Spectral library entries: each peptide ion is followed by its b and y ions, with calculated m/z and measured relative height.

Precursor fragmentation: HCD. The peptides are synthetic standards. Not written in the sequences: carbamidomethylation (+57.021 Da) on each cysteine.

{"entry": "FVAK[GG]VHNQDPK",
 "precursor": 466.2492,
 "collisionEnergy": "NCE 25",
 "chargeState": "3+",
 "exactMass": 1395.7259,
 "peak_mz": [147.113, 244.166, 247.144, 318.181, 398.727, 419.214, 519.778, 540.283, 560.319, 575.802, 577.291, 601.294, 625.336, 659.388, 738.353, 837.421],
 "i": [6, 100, 22, 2, 2, 2, 1, 5, 3, 87, 38, 2, 17, 1, 4, 7],
 "ion": ["y1", "y2", "b2", "b3", "b6++", "y7++", "b8++", "y8++", "b4", "y9++", "b9++", "y5", "y10++", "b5", "y6", "y7"]}

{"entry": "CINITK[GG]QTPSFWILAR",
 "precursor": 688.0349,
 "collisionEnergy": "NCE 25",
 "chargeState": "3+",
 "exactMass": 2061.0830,
 "peak_mz": [175.119, 246.156, 274.122, 359.240, 388.165, 472.324, 486.750, 495.282, 501.249, 537.274, 545.806, 602.297, 658.404, 730.904, 781.428, 805.472, 837.970, 844.435, 892.504, 894.991, 972.493, 989.557, 1073.541, 1090.604, 1218.663],
 "i": [4, 5, 21, 8, 21, 8, 6, 44, 12, 16, 12, 11, 20, 9, 24, 12, 12, 6, 17, 38, 8, 100, 15, 17, 8],
 "ion": ["y1", "y2", "b2", "y3", "b3", "y4", "b7++", "y8++", "b4", "b8++", "y9++", "b5", "y5", "y11++", "y12++", "y6", "y13++", "b6", "y7", "y14++", "b7", "y8", "b8", "y9", "y10"]}

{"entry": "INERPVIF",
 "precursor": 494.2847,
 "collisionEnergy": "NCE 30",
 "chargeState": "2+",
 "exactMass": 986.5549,
 "peak_mz": [166.086, 228.134, 279.170, 305.669, 355.203, 411.745, 475.292, 513.278, 610.331, 631.393, 709.399, 760.435, 822.483, 874.478],
 "i": [63, 9, 16, 8, 13, 4, 2, 8, 2, 6, 100, 29, 56, 49],
 "ion": ["y1", "b2", "y2", "b5++", "b6++", "b7++", "y4", "b4", "b5", "y5", "b6", "y6", "b7", "y7"]}